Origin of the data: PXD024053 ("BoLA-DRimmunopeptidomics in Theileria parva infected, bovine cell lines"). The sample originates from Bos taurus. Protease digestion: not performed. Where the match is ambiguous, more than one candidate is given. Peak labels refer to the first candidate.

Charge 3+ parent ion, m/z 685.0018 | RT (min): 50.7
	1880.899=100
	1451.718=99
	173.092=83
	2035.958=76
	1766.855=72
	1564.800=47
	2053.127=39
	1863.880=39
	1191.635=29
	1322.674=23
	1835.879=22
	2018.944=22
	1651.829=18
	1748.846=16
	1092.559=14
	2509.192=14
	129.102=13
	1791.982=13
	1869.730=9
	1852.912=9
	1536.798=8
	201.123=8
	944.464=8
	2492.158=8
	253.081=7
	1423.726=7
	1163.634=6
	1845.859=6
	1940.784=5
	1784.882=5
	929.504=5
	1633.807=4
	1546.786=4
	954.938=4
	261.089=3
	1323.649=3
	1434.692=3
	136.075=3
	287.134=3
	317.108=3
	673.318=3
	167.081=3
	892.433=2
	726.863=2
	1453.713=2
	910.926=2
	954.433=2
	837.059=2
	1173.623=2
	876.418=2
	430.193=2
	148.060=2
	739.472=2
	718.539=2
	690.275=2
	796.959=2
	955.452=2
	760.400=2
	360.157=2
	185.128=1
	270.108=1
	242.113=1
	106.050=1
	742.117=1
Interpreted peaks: 173.09 y2 | 287.13 y3 | 929.50 b8 | 1092.56 b9 | 1191.64 b10 | 1322.67 b11 | 1451.72 b12 | 1564.80 b13 | 1651.83 b14 | 1766.86 b15 | 1880.90 b16 | 270.11 y3-NH3 | 910.93 y16-NH3++ | 954.43 y17-NH3++ | 1173.62 b10-H2O | 1434.69 b12-NH3 | 1546.79 b13-H2O | 1633.81 b14-H2O | 1748.85 b15-H2O | 1863.88 b16-NH3 | 1163.63 a10 | 1423.73 a12 | 1536.80 a13 | 1852.91 a16 | 201.12 internal IS | 261.09 internal ME | 317.11 internal SDN | 360.16 internal VME | 430.19 internal ISDN | 136.08 immonium Y | 954.94 y17-NH3++ M+1
Top hit: KSVESRELYVMEISDNPG - 0.99
Mods: none
Molecular formula: C87H141N23O32S
Precursor error: +0.1 ppm
Intensity explained: 69%
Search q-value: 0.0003
From protein: Carboxypeptidase D (CPD, E1BLR9)
Residues: 530-547
Taxon: Bos taurus
Precursor neutral mass: 2051.984 Da
Order not shown by the fragments: K1-L8, P17-G18